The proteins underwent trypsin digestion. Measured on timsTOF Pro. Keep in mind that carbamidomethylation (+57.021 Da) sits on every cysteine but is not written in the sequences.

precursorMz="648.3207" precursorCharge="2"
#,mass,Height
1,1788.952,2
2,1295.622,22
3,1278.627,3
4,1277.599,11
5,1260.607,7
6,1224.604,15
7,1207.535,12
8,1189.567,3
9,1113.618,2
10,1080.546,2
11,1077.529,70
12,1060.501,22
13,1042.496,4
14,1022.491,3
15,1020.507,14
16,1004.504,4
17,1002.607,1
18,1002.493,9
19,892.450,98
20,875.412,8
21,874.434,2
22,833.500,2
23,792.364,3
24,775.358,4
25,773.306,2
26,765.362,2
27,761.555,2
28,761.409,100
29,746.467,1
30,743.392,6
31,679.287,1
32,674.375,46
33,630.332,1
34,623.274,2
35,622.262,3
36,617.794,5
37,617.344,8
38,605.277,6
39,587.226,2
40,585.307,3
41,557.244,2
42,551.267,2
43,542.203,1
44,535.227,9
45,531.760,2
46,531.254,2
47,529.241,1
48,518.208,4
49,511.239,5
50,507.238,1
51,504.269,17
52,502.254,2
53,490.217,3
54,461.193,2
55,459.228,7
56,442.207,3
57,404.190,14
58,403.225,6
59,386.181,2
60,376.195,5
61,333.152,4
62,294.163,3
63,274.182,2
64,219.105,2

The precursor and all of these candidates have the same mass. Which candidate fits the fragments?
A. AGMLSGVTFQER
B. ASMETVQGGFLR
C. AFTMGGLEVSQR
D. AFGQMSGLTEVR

Answer: D, AFGQMSGLTEVR.

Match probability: 0.99
Explained peaks: 274.18 -> y2 | 333.15 -> int FGQ | 376.20 -> a4 | 386.18 -> b4-H2O | 403.23 -> y3 | 404.19 -> b4 | 502.25 -> y9-NH3++ | 504.27 -> y4 | 507.24 -> a5 | 518.21 -> b5-NH3 | 535.23 -> b5 | 622.26 -> b6 | 674.38 -> y6 | 679.29 -> b7 | 743.39 -> y7-H2O | 761.41 -> y7 | 792.36 -> b8 | 874.43 -> y8-H2O | 875.41 -> b9-H2O | 892.45 -> y8 | 1002.49 -> y9-H2O | 1020.51 -> y9 | 1060.50 -> y10-NH3 | 1077.53 -> y10 | 1224.60 -> y11